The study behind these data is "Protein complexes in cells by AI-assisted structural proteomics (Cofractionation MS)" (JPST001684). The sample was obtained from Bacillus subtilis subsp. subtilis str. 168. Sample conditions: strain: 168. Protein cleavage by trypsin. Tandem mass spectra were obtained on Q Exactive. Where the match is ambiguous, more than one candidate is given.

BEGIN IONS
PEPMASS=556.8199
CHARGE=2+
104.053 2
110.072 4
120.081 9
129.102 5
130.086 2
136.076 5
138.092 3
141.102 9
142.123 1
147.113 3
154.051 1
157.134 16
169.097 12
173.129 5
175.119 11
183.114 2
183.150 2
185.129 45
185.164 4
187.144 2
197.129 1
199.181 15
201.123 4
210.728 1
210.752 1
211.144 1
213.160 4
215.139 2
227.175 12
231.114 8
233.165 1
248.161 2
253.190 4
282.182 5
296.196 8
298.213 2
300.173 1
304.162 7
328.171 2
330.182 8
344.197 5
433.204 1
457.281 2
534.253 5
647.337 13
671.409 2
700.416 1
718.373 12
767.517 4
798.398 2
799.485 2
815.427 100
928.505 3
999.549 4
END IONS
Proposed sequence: IAIPALTEER (confidence 0.99)
Modified residues: none
Molecular formula: C49H85N13O16
Calculated monoisotopic mass: 1111.6237 Da
Explained intensity: 66%
Cleavages seen: 9 of 9
Protein: Ribosome-recycling factor (frr, P81101)
Residues: 100-109
Species: Bacillus subtilis
Residues the ladder does not order: none
Fragment matches:
175.119 y1
304.162 y2
433.204 y3
534.253 y4
647.337 y5
718.373 y6
815.427 y7
928.505 y8
999.549 y9
185.129 b2
298.213 b3
798.398 y7-NH3
157.134 a2
141.102 int. PA-CO
169.097 int. PA
183.150 int. IP-CO
187.144 int. LT-CO
197.129 int. LT-H2O
211.144 int. IP
215.139 int. LT
282.182 int. AIP